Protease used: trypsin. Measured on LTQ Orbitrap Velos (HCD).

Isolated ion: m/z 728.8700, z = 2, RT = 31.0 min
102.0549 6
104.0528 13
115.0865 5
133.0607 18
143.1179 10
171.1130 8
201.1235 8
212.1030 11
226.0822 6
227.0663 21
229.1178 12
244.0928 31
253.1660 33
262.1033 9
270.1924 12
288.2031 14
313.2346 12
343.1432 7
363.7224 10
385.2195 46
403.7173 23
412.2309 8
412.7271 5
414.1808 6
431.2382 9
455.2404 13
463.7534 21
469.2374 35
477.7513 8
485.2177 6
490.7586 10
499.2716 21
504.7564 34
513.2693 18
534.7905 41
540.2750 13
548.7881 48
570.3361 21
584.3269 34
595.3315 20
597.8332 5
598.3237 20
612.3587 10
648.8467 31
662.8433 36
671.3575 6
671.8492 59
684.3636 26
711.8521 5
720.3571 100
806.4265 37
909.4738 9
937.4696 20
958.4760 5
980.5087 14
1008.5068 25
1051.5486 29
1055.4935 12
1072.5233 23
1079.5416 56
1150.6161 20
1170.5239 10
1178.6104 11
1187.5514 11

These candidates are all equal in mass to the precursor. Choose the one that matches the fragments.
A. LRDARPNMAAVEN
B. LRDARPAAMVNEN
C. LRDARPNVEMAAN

The answer is LRDARPNMAAVEN, option A.

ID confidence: almost certain, 99%
Interpreted peaks: 102.0549 imm E | 104.0528 imm M | 133.0607 y1 | 143.1179 internal AV-28 | 171.1130 internal AV | 201.1235 internal VE-28 | 212.1030 internal PN | 229.1178 internal VE | 244.0928 y2-18 | 253.1660 b2-17 | 262.1033 y2 | 270.1924 b2 | 343.1432 internal PNM | 385.2195 b3 | 403.7173 b7-17(2+) | 412.2309 b7(2+) | 414.1808 internal PNMA | 469.2374 b8-17(2+) | 477.7513 b8(2+) | 485.2177 internal PNMAA | 499.2716 internal RDAR | 504.7564 b9-17(2+) | 513.2693 b9(2+) | 540.2750 b10-17(2+) | 548.7881 b10(2+) | 595.3315 b5-17 | 598.3237 b11(2+) | 612.3587 b5 | 662.8433 b12(2+) | 720.3571 p-17(2+) | 806.4265 b7-17 | 937.4696 b8-17 | 1008.5068 b9-17 | 1055.4935 y10-17 | 1072.5233 y10 | 1079.5416 b10-17 | 1170.5239 y11-17 | 1178.6104 b11-17 | 1187.5514 y11